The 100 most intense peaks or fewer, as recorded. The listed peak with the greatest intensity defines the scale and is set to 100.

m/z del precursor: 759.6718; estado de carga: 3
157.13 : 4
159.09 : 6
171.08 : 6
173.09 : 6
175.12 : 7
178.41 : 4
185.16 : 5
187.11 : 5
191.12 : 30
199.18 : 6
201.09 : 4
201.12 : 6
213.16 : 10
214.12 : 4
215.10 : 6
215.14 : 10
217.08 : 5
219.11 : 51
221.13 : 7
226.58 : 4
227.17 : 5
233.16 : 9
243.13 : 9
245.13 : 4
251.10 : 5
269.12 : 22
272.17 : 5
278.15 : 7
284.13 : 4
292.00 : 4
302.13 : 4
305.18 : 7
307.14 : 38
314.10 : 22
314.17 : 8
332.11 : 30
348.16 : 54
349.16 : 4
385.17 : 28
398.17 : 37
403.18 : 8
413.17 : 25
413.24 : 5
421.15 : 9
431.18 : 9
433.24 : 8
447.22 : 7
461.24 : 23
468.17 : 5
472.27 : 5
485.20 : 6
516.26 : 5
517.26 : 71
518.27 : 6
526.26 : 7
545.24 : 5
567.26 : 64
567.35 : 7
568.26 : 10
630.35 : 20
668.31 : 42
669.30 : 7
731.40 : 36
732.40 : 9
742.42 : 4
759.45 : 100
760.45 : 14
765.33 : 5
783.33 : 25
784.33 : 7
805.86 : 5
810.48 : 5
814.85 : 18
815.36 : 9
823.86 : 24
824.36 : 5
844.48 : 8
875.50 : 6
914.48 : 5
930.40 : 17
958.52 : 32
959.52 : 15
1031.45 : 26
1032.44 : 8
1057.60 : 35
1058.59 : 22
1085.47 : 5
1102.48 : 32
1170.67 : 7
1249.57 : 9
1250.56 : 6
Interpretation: ESDVLSPGNEFATFDTPYC[Carbamidomethyl]K
Probability correct: 0.99
Modifications: carbamidomethylation on C19 | Molecular formula: C100H145N23O36S | Precursor mass error: -0.3 ppm | Share of listed intensity explained: 39% | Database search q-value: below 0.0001 | Measured neutral mass: 2275.994 Da | Order not fixed by the main ion series: E1-S2, L5-S6, P7-F11, P17-Y18, C19-K20
Marked peaks:
307.14  y2
567.26  y4
284.13  y4++
668.31  y5
783.33  y6
930.40  y7
1031.45  y8
1102.48  y9
823.86  y14++
217.08  b2
332.11  b3
431.18  b4
765.33  y6-H2O
1085.47  y9-NH3
814.85  y14-H2O++
314.10  b3-H2O
413.17  b4-H2O
526.26  b5-H2O
403.18  a4
269.12  int(PGN)
302.13  int(SDV)
398.17  int(PGNE)
421.15  int(PYC[Carbamidomethyl])
545.24  int(PGNEF)
568.26  y4 13C
669.30  y5 13C
784.33  y6 13C
815.36  y14-H2O++ 13C
824.36  y14++ 13C
Probably co-isolated: FAEIVNLTLPDGTK (2+), giving b2 219.11, y3 305.18, b3 348.16, b4 461.24, y5 517.26, y6 630.35, y8 844.48, y9 958.52, y11 1170.67

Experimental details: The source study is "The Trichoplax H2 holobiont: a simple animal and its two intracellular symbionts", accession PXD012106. The analysed material came from Trichoplax sp. H2. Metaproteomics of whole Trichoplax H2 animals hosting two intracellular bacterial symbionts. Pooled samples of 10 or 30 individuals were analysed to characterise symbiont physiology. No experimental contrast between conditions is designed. Experimental condition: material: whole animals. Enzyme: trypsin. The measurements used Q Exactive as the mass spectrometer and HCD for fragmentation.